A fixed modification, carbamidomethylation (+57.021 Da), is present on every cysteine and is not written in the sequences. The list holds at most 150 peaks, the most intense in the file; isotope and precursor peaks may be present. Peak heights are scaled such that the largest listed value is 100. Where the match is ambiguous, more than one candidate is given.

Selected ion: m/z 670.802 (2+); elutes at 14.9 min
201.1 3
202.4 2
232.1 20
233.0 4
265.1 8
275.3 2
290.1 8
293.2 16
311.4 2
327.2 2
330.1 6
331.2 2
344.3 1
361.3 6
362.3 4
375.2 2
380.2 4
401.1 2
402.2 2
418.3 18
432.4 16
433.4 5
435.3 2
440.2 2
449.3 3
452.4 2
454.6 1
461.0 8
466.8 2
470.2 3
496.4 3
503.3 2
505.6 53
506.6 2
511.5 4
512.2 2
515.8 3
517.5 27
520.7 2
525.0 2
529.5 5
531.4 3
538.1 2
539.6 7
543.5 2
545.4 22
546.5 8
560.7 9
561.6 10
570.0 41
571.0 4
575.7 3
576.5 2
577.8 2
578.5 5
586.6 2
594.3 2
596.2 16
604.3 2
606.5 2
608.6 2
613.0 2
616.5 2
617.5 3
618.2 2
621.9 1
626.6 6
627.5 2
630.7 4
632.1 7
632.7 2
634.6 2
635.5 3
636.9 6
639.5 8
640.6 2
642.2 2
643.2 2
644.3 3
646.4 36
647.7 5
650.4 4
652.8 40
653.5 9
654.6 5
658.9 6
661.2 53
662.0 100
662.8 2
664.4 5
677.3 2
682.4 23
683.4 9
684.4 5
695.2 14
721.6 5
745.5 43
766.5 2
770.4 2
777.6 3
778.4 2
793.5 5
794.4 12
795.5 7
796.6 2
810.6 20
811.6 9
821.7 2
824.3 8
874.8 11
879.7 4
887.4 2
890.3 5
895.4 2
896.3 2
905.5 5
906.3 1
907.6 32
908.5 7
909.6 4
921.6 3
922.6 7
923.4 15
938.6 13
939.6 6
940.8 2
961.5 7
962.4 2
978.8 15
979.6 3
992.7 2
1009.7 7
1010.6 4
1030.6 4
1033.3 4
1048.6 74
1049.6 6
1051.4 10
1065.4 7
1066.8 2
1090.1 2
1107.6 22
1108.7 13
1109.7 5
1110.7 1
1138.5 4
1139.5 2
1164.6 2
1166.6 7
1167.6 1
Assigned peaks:
a2: 265.1
y2: 290.1
b2: 293.2
b3: 380.2
y3: 418.3
b4-18: 449.3
y4: 517.5
y5: 646.4
precursor-18^2: 662.0
y6: 745.5
b7: 824.3
b8-18: 905.5
b8: 923.4
y8: 961.5
y8 M+1: 962.4
y9-18: 1030.6
y9: 1048.6
y9 M+1: 1049.6
b10: 1166.6
b10 M+1: 1167.6
Match: YESSEVEVQDR [99%]
Modified residues: none; Explained intensity: 32%; Precursor neutral mass: 1339.589 Da; Order taken from the database: Y1-E2, S4-E5

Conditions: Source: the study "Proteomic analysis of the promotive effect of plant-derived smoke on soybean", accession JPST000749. Recorded for this sample: organism: Glycine max (soybean). Protease: trypsin. Acquired on LTQ Orbitrap. The fragment scans are low resolution (about ±0.5 m/z).